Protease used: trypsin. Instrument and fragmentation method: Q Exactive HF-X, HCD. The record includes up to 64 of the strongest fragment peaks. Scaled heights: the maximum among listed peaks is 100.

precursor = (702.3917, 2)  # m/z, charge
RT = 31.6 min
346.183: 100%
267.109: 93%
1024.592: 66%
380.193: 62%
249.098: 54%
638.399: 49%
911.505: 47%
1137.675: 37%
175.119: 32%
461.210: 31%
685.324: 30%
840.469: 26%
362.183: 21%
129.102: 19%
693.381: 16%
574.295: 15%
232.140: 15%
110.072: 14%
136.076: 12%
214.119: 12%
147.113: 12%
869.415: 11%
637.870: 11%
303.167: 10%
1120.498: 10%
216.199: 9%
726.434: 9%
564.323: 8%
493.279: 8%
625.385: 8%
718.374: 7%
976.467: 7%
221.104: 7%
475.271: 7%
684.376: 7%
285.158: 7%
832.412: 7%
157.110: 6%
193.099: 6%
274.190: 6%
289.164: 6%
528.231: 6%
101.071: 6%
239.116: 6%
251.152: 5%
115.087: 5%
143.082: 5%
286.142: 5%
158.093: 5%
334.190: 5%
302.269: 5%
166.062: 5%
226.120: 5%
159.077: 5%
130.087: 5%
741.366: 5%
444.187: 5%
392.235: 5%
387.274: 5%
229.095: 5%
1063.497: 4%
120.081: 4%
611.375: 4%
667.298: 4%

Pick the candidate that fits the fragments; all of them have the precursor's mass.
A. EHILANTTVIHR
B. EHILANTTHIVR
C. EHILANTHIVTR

Which one? B, EHILANTTHIVR. Count of matched b and y ions: 12 for A, 14 for B and 12 for C.

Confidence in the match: 99%
Peaks accounted for: [(267.109, "b2"), (1024.592, "y9"), (380.193, "b3"), (249.098, "b2-H2O"), (911.505, "y8"), (1137.675, "y10"), (175.119, "y1"), (840.469, "y7"), (362.183, "b3-H2O"), (693.381, "precursor-H2O++"), (110.072, "imm(H)"), (637.870, "y11++"), (726.434, "y6"), (564.323, "b5"), (493.279, "b4"), (625.385, "y5"), (475.271, "b4-H2O"), (157.110, "y1-H2O"), (274.190, "y2"), (239.116, "a2"), (251.152, "int(HI)"), (158.093, "y1-NH3"), (387.274, "y3")]